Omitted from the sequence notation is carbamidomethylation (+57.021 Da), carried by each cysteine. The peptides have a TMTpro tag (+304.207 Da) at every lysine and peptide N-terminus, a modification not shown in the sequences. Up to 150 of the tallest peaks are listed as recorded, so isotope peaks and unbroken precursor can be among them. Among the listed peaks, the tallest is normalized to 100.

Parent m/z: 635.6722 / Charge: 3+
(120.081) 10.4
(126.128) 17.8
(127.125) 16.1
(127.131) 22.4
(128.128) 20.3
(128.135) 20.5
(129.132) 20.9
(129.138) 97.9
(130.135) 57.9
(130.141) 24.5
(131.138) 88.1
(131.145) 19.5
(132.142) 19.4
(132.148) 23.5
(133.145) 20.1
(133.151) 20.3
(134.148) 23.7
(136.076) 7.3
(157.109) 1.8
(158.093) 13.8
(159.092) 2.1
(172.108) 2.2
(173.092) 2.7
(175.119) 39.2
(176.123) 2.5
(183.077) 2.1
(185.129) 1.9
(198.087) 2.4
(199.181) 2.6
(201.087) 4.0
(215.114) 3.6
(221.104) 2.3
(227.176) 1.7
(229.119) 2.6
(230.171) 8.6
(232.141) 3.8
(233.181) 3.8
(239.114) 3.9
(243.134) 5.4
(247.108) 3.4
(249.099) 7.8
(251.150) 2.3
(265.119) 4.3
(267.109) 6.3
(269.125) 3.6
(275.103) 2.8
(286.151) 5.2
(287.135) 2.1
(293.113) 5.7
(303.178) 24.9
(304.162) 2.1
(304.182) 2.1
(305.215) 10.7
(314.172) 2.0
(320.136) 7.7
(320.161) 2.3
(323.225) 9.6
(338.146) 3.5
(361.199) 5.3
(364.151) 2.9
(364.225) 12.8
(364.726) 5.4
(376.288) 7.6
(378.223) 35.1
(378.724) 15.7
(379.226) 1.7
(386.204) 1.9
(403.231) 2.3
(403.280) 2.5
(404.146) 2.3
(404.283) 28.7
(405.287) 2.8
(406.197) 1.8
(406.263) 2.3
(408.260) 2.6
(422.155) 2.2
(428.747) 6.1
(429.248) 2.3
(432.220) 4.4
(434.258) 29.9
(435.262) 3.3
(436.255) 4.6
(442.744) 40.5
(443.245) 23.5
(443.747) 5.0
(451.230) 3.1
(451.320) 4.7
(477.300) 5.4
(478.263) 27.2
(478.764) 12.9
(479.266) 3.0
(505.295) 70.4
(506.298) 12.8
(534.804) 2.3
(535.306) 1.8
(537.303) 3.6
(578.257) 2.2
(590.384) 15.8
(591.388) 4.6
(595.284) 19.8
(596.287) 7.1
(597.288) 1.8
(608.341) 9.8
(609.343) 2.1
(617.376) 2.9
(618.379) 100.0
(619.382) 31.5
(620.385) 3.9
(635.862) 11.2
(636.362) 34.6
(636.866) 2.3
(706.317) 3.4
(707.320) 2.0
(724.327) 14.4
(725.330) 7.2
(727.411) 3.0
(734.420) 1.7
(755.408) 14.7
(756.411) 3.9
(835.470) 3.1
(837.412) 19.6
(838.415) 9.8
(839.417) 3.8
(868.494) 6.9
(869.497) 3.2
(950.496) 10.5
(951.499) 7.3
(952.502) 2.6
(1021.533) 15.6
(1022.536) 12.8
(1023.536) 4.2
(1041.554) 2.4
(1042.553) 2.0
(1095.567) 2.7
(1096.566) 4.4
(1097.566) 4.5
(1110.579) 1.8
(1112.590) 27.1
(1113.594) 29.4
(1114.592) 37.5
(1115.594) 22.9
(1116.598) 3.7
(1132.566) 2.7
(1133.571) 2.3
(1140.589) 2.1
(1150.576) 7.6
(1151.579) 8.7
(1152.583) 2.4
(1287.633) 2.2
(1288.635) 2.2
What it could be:
#1 EALHEALLEYEAGR (prob. 99%)
Modified residues: only the fixed ones
Chemical formula: C78[13C]7H134N20[15N]2O27
Intensity explained: 77%
Bonds covered: 13 of 13
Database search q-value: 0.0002
Observed mass: 1903.995 Da
Order taken from the database: none
Peak labels:
b3 618.379
reporter 129.138
reporter 131.138
b2 505.295
reporter 130.135
b5++ 442.744
y1 175.119
b4++ 378.223
b3 isotope 619.382
b1 434.258
b6++ 478.263
y3 303.178
reporter 130.141
reporter 134.148
b5++ isotope 443.245
reporter 132.148
reporter 127.131
reporter 129.132
reporter 128.135
reporter 128.128
reporter 133.151
reporter 133.145
y5 595.284
y7 837.412
reporter 131.145
reporter 132.142
reporter 126.128
reporter 127.125
a3 590.384
b4++ isotope 378.724
y9 1021.533
y6 724.327
y1-NH3 158.093
b6++ isotope 478.764
b2 isotope 506.298
y9 isotope 1022.536
tag ion 305.215
y8 950.496
y7 isotope 838.415
y10 isotope 1151.579
HE-H2O internal 249.099
HEA-H2O internal 320.136
y10 1150.576
imm(Y) 136.076
y8 isotope 951.499
y6 isotope 725.330
y5 isotope 596.287
HE internal 267.109
EY internal 293.113
LE internal 243.134
a2 477.300
y3-NH3 286.151
b5++ 2nd isotope 443.747
a3 isotope 591.388
y4 432.220
EY-CO internal 265.119
y9 2nd isotope 1023.536
EA internal 201.087
HE-CO internal 239.114
b3 2nd isotope 620.385
y7 2nd isotope 839.417
y2 232.141
y2-NH3 215.114
HEA internal 338.146
y6-H2O 706.317
b1 isotope 435.262
ALHE internal 451.230
b6++ 2nd isotope 479.266
YEA internal 364.151
EY-H2O internal 275.103
EA-CO internal 173.092
y10-H2O 1132.566
y8 2nd isotope 952.502
LL-CO internal 199.181
y1 isotope 176.123
y10 2nd isotope 1152.583
y10-H2O isotope 1133.571
EYE-H2O internal 404.146
a1 406.263
LH internal 251.150
b7++ 534.804
y11 isotope 1288.635
y11 1287.633
y5-NH3 578.257
EYE internal 422.155
y3 isotope 304.182
EA-H2O internal 183.077
y6-H2O isotope 707.320
EAL internal 314.172
AL internal 185.129
y1-H2O 157.109
y5 2nd isotope 597.288
LEY internal 406.197
b7++ isotope 535.306
LL internal 227.176
b4++ 2nd isotope 379.226
Looks chimeric with: MTAFIVER, charge 2, m/z 635.86; its peaks: y2 304.162, y3 403.231, b2 537.303, b3 608.341, y6 734.420, b4 755.408, y7 835.470, b5 868.494

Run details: Source organism: Rattus norvegicus. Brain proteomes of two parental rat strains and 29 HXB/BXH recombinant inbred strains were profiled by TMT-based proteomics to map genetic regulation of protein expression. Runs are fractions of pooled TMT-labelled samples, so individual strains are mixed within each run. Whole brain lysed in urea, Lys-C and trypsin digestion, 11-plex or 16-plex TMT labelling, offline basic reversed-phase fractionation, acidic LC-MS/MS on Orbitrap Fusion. Experimental condition: material: whole brain. The proteins were cleaved with trypsin. The measurements used Orbitrap Fusion as the mass spectrometer and HCD for fragmentation.